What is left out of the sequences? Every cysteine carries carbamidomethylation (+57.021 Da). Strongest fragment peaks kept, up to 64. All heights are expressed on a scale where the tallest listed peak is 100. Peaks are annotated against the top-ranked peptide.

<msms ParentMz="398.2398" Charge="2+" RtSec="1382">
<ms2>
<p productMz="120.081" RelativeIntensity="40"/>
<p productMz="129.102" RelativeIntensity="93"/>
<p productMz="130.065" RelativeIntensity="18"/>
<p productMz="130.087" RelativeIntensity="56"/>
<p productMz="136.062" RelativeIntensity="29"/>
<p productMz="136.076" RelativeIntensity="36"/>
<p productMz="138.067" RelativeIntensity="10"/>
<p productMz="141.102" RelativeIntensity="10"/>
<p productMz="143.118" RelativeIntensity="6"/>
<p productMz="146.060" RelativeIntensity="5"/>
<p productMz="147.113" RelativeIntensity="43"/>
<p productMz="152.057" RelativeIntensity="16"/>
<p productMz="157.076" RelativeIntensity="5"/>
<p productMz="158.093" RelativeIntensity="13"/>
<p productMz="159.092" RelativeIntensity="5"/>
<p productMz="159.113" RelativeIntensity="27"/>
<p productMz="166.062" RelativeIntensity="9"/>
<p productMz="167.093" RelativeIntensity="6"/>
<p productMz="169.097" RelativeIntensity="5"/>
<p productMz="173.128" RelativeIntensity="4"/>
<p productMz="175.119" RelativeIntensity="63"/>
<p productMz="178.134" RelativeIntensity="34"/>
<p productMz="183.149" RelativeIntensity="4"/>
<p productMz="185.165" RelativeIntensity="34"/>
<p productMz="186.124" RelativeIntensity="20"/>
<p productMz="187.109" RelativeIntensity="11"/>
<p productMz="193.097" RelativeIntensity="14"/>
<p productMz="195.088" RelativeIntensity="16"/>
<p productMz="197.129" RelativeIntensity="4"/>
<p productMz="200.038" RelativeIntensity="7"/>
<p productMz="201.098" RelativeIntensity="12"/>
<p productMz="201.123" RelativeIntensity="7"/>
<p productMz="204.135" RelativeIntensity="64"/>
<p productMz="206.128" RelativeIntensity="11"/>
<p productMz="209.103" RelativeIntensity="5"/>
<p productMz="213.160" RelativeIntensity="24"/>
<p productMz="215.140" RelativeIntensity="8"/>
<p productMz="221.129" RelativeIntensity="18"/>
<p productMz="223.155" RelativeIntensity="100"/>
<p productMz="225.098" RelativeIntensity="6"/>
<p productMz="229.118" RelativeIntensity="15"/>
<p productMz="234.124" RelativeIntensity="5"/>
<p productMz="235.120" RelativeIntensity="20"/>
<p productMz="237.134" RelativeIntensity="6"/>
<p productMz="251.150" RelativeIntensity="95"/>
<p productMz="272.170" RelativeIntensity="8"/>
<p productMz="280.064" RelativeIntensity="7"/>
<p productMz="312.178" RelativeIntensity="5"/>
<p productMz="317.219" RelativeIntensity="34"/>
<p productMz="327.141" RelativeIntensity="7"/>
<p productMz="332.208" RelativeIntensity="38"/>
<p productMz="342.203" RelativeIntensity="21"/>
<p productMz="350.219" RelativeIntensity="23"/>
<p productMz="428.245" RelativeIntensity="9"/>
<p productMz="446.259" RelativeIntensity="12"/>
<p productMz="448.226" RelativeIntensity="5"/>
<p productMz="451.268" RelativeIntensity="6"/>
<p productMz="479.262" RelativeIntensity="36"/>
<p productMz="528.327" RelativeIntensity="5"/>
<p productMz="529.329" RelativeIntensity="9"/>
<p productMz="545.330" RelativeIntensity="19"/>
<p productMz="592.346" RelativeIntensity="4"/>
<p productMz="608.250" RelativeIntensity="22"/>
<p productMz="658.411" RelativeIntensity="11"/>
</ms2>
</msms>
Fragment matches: 147.113 -> y1, 204.135 -> y2, 317.219 -> y3, 446.259 -> y4, 545.330 -> y5, 658.411 -> y6, 251.150 -> b2, 350.219 -> b3, 479.262 -> b4, 592.346 -> b5, 129.102 -> y1-H2O, 130.087 -> y1-NH3, 186.124 -> y2-H2O, 187.109 -> y2-NH3, 332.208 -> b3-H2O, 223.155 -> a2, 451.268 -> a4, 185.165 -> LV-CO internal, 201.123 -> VE-CO internal, 213.160 -> LV internal, 229.118 -> VE internal, 342.203 -> LVE internal
Assignment: HLVELGK - confident, 98%
Molecular formula: C36H62N10O10 | Theoretical neutral mass: 794.4650 Da | Precursor error: +0.0 ppm | Explained intensity: 58% | Bond coverage: 6 of 6 | Measured neutral mass: 794.465 Da

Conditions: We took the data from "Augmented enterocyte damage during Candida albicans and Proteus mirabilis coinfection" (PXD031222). The study covers Candida albicans and Proteus mirabilis HI4320. Enzyme: trypsin. MS used: Q Exactive HF.